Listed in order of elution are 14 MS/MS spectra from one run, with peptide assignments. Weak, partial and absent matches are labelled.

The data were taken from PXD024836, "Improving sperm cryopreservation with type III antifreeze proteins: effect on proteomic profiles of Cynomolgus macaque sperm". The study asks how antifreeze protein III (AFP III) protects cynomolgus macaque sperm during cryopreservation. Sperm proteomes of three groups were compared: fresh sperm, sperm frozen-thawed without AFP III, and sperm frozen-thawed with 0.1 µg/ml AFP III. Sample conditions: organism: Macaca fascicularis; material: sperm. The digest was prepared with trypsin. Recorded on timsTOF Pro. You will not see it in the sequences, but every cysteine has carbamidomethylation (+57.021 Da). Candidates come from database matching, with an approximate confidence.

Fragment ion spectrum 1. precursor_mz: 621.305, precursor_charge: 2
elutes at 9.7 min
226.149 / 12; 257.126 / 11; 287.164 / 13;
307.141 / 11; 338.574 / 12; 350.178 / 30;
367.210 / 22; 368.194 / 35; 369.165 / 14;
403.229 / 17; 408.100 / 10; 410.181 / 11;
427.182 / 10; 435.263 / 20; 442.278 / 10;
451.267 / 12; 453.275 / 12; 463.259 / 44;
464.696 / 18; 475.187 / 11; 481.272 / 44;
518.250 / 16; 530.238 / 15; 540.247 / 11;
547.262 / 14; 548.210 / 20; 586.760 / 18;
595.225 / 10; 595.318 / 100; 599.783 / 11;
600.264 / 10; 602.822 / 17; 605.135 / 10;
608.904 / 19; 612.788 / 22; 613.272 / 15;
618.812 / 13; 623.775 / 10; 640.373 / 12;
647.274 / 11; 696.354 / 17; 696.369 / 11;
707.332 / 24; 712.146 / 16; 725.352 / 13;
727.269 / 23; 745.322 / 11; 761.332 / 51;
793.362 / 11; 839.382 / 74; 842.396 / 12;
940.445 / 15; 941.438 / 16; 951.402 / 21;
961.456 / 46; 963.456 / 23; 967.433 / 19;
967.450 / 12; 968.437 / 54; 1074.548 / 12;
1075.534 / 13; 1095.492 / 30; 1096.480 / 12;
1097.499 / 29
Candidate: no confident match

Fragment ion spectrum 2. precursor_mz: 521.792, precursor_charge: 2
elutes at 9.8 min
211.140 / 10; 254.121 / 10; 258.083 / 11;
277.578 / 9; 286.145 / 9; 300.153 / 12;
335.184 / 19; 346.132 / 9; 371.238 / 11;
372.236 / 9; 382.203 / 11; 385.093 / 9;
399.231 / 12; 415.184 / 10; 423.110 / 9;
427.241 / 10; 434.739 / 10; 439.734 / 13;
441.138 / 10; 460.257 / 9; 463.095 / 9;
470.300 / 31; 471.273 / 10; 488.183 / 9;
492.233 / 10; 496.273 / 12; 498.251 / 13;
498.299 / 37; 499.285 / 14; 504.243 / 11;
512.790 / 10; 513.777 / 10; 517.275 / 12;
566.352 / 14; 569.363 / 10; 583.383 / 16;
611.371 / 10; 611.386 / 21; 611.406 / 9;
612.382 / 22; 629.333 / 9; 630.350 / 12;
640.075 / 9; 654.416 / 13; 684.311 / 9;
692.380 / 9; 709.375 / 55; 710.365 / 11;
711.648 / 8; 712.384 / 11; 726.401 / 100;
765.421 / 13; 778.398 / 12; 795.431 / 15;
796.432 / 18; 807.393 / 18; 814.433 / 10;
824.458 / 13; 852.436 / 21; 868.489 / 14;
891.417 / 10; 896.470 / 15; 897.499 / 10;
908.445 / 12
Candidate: RLEVLDS[Dehydrated]TK
Estimated confidence: 70%
Close rivals: RLEVLDST[Dehydrated]K (confidence 15%)
Labelled peaks for the leading candidate:
b3 399.23
b4 498.30
b5 611.39
b6 726.40
b7 795.43
b8 896.47
y3-NH3 300.15
y4-NH3 415.18
y8-H2O 868.49
y8-H2O++ 434.74
b3-NH3 382.20
b6-NH3 709.38
b7-NH3 778.40
b8-H2O++ 439.73
a3 371.24
a5 583.38
prec-H2O++ 512.79

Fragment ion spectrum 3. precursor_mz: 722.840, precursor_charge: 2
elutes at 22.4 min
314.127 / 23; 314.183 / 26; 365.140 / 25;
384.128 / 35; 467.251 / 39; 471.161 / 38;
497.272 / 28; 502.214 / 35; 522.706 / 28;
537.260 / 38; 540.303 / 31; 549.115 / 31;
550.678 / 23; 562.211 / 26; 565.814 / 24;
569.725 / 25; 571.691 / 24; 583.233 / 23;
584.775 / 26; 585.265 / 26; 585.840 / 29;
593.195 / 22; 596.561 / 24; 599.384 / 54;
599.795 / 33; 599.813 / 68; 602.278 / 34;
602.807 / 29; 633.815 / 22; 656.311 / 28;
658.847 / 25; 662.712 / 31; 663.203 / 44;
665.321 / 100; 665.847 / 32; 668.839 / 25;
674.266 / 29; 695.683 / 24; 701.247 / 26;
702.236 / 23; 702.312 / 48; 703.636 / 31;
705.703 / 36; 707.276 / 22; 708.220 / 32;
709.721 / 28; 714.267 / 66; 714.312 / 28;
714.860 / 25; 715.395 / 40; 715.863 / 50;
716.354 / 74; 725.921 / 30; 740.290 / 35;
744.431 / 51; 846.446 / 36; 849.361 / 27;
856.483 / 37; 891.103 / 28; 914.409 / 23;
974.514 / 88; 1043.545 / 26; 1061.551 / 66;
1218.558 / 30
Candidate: DMHSTEISLQQR
Estimated confidence: 85%
Close rivals: nothing close
Modified residues: none; Formula: C58H97N19O22S; Bond coverage: 5 of 11
Labelled peaks:
y6 744.43
y8 974.51
y9 1061.55
y10++ 599.81
y11++ 665.32
b3 384.13
b4 471.16
b6 701.25
y9-H2O 1043.55
y11-H2O++ 656.31
prec-NH3++ 714.31

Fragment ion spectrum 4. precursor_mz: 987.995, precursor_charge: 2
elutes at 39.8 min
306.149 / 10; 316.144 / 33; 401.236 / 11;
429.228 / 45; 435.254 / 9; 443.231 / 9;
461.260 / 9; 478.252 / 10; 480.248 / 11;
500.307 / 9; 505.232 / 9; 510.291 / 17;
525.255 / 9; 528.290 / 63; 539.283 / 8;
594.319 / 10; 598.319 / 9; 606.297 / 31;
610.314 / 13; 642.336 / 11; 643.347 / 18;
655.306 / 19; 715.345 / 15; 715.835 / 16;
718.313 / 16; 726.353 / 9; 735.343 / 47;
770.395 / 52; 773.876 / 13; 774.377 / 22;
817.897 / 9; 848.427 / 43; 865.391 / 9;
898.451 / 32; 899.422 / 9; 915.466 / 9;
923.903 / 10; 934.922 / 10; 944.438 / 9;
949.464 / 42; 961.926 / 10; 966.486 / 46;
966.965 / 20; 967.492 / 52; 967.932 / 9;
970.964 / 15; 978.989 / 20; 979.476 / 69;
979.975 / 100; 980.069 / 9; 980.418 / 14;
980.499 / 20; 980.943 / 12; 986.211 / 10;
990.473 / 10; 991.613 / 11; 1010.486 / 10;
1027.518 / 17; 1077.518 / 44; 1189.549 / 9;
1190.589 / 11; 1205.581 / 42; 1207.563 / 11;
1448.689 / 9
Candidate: VTDLVNQQQTLEEK[Carbamyl]MR
Estimated confidence: 90%
Close rivals: nothing close
Modified residues: carbamylation on K14; Formula: C81H139N25O30S; Bond coverage: 10 of 15
Labelled peaks:
y4 606.30
y5 735.34
y6 848.43
y7 949.46
y8 1077.52
y9 1205.58
y12++ 773.88
b3 316.14
b4 429.23
b5 528.29
b6 642.34
b7 770.40
b8 898.45
y5-NH3 718.31
y11-H2O++ 715.35
y11-NH3++ 715.84
b5-H2O 510.29
a4 401.24
prec-H2O++ 978.99
prec-NH3++ 979.48
y12++ isotope 774.38
prec-NH3++ isotope 979.98

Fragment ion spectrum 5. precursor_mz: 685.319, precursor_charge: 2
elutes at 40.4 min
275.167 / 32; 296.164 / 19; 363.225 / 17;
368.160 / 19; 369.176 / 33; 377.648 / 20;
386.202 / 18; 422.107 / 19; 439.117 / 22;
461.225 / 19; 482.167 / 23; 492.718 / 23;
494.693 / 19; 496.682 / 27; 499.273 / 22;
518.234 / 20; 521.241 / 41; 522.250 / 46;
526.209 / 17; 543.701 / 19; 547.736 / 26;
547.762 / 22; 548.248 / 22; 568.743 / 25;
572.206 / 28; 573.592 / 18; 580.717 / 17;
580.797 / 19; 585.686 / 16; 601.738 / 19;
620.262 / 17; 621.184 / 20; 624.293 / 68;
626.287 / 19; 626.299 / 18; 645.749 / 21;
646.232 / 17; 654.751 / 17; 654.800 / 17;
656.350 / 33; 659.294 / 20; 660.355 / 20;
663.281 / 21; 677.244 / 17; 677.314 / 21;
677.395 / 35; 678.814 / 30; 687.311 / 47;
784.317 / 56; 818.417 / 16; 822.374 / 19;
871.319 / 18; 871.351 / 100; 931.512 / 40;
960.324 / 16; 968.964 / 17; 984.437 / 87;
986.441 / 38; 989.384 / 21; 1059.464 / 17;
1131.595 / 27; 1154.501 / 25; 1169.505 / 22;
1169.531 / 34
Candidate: TVGQLSCYDQAK
Estimated confidence: 85%
Close rivals: nothing close
Modified residues: only the fixed ones; Formula: C57H92N16O21S; Bond coverage: 6 of 11
Labelled peaks:
y4 461.23
y5 624.29
y6 784.32
y7 871.35
y8 984.44
y8++ 492.72
y10 1169.53
b4 386.20
b5 499.27
y9-H2O++ 547.74
y9-NH3++ 548.25
y11-NH3++ 626.29
b4-NH3 369.18

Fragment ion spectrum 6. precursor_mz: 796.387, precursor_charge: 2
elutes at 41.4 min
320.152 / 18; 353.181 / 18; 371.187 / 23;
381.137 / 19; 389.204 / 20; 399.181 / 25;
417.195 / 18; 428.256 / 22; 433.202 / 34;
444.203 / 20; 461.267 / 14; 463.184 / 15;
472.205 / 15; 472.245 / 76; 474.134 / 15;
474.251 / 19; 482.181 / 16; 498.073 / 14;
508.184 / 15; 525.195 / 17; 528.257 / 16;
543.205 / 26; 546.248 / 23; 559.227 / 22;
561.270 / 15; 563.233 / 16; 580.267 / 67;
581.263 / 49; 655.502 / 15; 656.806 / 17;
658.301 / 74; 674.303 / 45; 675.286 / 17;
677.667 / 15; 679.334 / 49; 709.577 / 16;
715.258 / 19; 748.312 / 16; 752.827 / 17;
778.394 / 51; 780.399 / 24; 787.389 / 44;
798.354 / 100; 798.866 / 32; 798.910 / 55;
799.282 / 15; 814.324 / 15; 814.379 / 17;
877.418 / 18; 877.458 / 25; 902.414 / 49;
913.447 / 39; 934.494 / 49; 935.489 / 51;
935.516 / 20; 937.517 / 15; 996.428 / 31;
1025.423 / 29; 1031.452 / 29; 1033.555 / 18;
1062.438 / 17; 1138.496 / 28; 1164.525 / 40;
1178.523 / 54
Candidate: LESDNVGVVVFGNDK
Estimated confidence: 85%
Close rivals: nothing close
Modified residues: none; Formula: C69H110N18O25; Bond coverage: 7 of 14
Labelled peaks:
y4 433.20
y5 580.27
y6 679.33
y7 778.39
y8 877.46
y9 934.49
y10 1033.56
b5 559.23
b6 658.30
b8 814.38
b9 913.45
y5-NH3 563.23
prec-H2O++ 787.39
y9 isotope 935.49

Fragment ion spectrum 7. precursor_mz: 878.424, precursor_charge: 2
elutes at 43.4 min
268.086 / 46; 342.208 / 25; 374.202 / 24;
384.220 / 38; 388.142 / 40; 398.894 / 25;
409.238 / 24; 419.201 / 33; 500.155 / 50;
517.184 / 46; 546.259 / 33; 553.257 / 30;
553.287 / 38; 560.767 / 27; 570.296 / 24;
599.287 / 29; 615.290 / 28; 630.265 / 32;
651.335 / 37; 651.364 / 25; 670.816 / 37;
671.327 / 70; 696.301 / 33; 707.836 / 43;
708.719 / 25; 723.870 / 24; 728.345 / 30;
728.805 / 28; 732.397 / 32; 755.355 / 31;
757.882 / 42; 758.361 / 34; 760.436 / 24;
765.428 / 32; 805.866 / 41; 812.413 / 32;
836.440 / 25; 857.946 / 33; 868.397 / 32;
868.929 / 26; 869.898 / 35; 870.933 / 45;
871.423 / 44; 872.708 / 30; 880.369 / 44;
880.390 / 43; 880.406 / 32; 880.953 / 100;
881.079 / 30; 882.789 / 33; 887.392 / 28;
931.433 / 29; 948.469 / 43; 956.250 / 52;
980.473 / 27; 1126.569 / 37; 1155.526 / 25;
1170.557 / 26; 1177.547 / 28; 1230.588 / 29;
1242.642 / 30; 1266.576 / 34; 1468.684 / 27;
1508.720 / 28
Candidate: GSNEEIKEFAAGYNVK
Estimated confidence: 75%
Close rivals: nothing close
Labelled peaks:
y6 651.34
y10 1126.57
b4 388.14
b5 517.18
b6 630.27
b7 758.36
b8 887.39
b10++ 553.26
y3-H2O 342.21
y9-H2O 980.47
b5-NH3 500.16
prec-NH3++ 869.90

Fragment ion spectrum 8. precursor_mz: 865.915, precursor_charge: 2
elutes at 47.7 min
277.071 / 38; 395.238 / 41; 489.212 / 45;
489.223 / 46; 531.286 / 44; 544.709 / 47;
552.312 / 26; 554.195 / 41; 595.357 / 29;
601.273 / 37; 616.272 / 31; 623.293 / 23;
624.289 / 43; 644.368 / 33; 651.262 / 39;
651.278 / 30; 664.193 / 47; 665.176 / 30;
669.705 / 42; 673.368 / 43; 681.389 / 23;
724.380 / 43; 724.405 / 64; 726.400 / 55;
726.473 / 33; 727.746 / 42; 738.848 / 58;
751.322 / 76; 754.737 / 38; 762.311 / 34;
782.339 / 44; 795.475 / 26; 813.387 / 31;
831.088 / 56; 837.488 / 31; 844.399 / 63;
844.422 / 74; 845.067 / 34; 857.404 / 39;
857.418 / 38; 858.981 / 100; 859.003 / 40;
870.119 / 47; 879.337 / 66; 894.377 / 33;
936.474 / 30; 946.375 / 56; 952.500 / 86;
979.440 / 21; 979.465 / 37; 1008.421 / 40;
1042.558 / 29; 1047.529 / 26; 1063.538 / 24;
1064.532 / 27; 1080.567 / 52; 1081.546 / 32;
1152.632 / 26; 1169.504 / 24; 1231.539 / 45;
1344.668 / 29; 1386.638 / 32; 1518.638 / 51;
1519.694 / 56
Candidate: LVDCYQDISK[Carbamyl]AFTK
Estimated confidence: 30%
Close rivals: LVDCYQDISKAFTK[Carbamyl] (confidence 5%)
Labelled peaks for the leading candidate:
y6 724.41
y7 837.49
y8 952.50
y9 1080.57
b5 651.28
b7 894.38
y9-NH3 1063.54
y11-NH3 1386.64
y12-NH3++ 751.32
b6-NH3 762.31
b10-H2O++ 624.29
prec-NH3++ 857.40
y9-NH3 isotope 1064.53

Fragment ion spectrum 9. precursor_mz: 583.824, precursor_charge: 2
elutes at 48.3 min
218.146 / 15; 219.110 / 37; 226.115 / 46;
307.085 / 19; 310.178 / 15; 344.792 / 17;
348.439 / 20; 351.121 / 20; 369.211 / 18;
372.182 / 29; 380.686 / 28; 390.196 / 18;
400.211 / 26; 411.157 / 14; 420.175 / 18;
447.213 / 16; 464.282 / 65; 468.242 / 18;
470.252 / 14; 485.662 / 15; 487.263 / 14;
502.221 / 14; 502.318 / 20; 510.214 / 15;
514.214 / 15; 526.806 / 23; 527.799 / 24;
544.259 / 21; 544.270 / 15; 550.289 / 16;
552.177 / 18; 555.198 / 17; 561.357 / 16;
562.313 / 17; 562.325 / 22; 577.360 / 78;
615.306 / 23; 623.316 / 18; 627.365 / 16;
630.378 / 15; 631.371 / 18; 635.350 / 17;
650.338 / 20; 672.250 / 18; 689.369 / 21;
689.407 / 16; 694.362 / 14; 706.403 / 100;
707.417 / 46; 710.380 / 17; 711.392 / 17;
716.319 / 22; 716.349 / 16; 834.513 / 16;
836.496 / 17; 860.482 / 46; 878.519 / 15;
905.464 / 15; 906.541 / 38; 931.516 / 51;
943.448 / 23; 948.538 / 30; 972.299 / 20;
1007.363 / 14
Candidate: AFAK[Carbamyl]ELFLGK
Estimated confidence: 40%
Close rivals: nothing close
Labelled peaks:
y4 464.28
y5 577.36
y6 706.40
y8 948.54
b2 219.11
y7-NH3 860.48
y8-NH3 931.52
int. AK[Carbamyl]E 372.18
int. ELF 390.20

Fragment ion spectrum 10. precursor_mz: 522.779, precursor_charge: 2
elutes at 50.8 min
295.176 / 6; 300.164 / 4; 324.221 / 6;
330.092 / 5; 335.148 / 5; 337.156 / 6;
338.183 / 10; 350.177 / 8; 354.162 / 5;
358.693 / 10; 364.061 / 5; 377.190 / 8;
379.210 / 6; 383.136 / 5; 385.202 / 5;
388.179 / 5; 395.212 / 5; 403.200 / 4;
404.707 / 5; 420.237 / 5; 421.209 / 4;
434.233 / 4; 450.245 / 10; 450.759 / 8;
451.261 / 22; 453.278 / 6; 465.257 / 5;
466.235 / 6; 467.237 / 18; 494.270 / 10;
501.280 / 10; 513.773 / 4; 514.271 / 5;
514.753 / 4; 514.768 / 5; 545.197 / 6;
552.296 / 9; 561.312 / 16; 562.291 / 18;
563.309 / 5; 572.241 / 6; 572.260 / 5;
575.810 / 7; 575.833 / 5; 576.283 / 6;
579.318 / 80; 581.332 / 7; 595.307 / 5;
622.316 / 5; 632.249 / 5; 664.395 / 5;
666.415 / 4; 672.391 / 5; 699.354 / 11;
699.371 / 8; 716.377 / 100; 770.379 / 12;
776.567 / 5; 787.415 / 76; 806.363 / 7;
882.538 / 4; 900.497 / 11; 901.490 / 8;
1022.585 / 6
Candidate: GSLAHQIYR
Estimated confidence: 99%
Close rivals: nothing close
Modified residues: none; Formula: C46H73N15O13; Bond coverage: 7 of 8
Labelled peaks:
y2 338.18
y3 451.26
y4 579.32
y5 716.38
y5++ 358.69
y6 787.42
y7 900.50
y7++ 450.76
y8++ 494.27
b5 466.24
y3-NH3 434.23
y4-H2O 561.31
y4-NH3 562.29
y5-NH3 699.35
y5-NH3++ 350.18
y6-NH3 770.38
b6-H2O 576.28
prec-H2O++ 513.77
prec-NH3++ 514.27
int. AHQ 337.16
int. LAHQ 450.25
prec-NH3++ isotope 514.77

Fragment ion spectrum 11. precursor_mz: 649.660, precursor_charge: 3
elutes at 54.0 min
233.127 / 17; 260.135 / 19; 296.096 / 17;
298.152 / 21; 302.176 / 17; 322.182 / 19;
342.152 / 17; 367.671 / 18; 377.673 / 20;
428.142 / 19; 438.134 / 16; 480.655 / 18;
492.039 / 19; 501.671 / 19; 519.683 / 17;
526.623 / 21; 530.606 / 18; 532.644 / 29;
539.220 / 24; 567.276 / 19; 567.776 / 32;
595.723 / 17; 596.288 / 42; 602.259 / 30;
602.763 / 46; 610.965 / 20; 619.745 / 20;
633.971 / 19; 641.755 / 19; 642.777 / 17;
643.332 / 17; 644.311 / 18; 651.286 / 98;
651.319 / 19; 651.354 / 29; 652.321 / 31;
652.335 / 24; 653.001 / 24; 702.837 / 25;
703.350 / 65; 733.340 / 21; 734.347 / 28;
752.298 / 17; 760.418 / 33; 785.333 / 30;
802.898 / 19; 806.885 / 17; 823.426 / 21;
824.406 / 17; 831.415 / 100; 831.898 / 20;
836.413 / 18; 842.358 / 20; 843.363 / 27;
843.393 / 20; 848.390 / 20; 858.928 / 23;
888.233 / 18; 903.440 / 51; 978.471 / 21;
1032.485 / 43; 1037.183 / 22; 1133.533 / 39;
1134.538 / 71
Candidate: VWGSITGLTEGLHGFHVH
Estimated confidence: 90%
Close rivals: nothing close
Modified residues: none; Formula: C90H131N25O24; Bond coverage: 9 of 17
Labelled peaks:
y5 596.29
y6 733.34
y8 903.44
y9 1032.49
y10 1133.53
y10++ 567.28
y12++ 652.34
y13++ 702.84
y15++ 802.90
y16++ 831.42
y12-H2O++ 643.33
int. HGF 342.15

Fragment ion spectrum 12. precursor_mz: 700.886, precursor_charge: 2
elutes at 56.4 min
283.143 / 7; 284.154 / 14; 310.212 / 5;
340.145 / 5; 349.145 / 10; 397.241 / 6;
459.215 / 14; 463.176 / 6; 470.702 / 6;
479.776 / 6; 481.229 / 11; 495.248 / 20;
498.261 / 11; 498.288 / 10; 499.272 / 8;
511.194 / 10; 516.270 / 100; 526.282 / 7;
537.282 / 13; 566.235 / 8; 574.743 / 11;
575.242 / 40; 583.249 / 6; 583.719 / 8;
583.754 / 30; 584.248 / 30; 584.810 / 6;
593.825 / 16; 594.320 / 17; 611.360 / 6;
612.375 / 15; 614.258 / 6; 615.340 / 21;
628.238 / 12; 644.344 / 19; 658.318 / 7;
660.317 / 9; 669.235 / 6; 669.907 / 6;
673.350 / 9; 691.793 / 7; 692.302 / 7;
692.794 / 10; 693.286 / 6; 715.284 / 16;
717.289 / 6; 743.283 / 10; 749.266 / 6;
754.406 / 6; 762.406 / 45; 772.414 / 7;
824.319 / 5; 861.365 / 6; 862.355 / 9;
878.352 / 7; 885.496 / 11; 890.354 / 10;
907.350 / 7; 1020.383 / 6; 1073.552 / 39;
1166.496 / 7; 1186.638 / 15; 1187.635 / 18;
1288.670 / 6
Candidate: LTLDT[Dehydrated]IFVPNTGK
Estimated confidence: 55%
Close rivals: LTLD[Dehydrated]TIFVPNTGK (confidence 35%)
Labelled peaks for the leading candidate:
y5 516.27
y6 615.34
y7 762.41
y9++ 479.78
y10 1073.55
y10++ 537.28
y11 1186.64
y11++ 593.83
y12++ 644.34
b5 526.28
b8 885.50
y5-H2O 498.26
y11-H2O++ 584.81
b3-H2O 310.21
a5 498.29
y11++ isotope 594.32
y11 isotope 1187.64

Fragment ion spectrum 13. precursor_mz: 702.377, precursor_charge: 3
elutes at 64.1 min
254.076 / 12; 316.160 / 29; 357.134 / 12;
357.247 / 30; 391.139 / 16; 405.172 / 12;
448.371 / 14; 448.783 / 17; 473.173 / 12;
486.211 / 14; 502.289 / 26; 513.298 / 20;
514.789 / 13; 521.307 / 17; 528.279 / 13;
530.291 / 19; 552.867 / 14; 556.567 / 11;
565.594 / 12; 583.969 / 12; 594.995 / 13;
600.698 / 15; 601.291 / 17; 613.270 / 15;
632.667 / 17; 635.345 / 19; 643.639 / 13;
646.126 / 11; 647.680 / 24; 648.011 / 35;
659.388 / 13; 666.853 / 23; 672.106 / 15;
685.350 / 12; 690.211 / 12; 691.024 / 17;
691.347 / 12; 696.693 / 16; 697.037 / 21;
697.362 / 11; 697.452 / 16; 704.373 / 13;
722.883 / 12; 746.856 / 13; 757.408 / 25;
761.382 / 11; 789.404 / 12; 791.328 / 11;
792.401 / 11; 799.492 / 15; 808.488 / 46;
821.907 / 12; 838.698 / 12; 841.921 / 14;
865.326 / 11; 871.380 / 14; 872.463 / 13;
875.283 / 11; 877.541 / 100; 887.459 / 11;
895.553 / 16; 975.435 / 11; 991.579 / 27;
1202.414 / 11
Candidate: FPALTNINENNPT[Dehydrated]LLNPIK
Estimated confidence: 35%
Close rivals: nothing close
Labelled peaks:
y3 357.25
y6 697.45
y8 877.54
y9 991.58
b3 316.16
b5 530.29
b7 757.41
y13-NH3++ 722.88
prec-NH3+++ 696.69

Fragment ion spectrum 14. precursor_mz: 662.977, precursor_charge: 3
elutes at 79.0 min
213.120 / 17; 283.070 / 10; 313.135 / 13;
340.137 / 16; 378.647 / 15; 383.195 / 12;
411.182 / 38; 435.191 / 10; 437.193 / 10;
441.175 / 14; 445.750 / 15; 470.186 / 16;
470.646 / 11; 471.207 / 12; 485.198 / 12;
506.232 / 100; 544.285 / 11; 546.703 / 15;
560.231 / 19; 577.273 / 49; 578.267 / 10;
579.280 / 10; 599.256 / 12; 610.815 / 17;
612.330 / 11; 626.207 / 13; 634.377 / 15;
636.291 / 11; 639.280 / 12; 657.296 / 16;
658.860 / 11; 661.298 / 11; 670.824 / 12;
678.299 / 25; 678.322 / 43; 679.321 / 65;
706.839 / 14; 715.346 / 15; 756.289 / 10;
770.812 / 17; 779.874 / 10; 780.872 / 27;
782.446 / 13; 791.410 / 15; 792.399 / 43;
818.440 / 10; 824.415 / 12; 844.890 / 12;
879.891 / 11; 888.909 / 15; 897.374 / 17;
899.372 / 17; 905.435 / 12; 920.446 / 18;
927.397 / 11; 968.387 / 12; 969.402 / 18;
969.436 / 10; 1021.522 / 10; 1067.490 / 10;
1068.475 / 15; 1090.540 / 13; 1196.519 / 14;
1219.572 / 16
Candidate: [Formyl]-IASEMAHEAVELTAAEMR
Estimated confidence: 90%
Close rivals: nothing close
Modified residues: formylation on the N-terminus; Formula: C82H135N23O30S2; Bond coverage: 10 of 17
Labelled peaks:
y4 506.23
y5 577.27
y6 678.32
y7 791.41
y8 920.45
y10 1090.54
y11 1219.57
y14++ 779.87
b2 213.12
b5 560.23
b8 897.37
b10 1067.49
b11 1196.52
y6-NH3 661.30
b4-H2O 411.18
prec-NH3+++ 657.30